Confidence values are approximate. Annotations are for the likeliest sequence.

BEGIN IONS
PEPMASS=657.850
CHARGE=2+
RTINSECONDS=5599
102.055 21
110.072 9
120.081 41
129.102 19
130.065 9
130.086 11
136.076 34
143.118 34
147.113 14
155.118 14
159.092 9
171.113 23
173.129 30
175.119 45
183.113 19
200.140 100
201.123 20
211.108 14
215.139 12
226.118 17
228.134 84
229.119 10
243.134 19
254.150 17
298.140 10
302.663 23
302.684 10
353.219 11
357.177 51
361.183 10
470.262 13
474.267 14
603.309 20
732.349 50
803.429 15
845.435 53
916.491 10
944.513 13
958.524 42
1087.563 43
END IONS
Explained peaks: 175.119: y1+ +R | 361.183: y3+ +AD | 474.267: y4+ +I | 603.309: y5+ +E | 732.349: y6+ +E | 845.435: y7+ +I | 958.524: y8+ +L | 1087.563: y9+ +E | 228.134: b2+ +NL | 357.177: b3+ +E | 470.262: b4+ +L | 211.108: b2-NH3+ | 200.140: a2+ | 215.139: internal LE-CO | 243.134: internal LE | 102.055: imm. E
Best hit: NLELIEEIADR
Assignment confidence: near certain, 99%
Chemical formula: C56H95N15O21
Bond coverage: 8 of 10
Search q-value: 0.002
Neutral mass: 1313.685 Da

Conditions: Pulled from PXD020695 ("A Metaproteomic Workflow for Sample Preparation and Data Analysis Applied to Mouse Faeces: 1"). Recorded for this sample: organism: mouse gut metagenome; material: faeces. Proteins were proteolysed with trypsin. MS instrument: Q Exactive HF | fragmentation: HCD.